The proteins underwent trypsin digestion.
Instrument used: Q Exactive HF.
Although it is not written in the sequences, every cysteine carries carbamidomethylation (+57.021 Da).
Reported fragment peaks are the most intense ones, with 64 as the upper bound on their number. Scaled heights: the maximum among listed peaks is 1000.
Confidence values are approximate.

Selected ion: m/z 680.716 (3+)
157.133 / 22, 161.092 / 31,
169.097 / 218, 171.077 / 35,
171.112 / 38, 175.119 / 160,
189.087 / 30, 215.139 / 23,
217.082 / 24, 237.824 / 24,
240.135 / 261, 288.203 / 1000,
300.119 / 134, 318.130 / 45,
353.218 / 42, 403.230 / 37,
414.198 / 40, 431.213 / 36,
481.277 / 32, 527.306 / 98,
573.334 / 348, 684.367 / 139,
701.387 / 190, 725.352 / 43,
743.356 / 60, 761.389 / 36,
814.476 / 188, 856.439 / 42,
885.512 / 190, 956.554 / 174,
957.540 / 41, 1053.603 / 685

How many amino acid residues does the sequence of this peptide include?
The peptide has 20 residues.

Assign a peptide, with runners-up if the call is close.
- TSELSSVGLLPAALQGIDIR (prob. 0.99)

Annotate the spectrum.
- y2, 288.203
- y10, 1053.603
- y5, 573.334
- int(PAA), 240.135
- int(PA), 169.097
- y8, 885.512
- y6, 701.387
- y7, 814.476
- y9, 956.554
- y1, 175.119
- y6-NH3, 684.367
- b3-H2O, 300.119
- y10++, 527.306
- b8-H2O, 743.356
- b3, 318.130
- int(LPAA), 353.218
- b9-H2O, 856.439
- int(QGID), 414.198
- int(GL), 171.112
- y3, 403.230
- b4, 431.213
- b2-H2O, 171.077
- int(PAALQ), 481.277
- a2, 161.092
- b2, 189.087
- int(SE), 217.082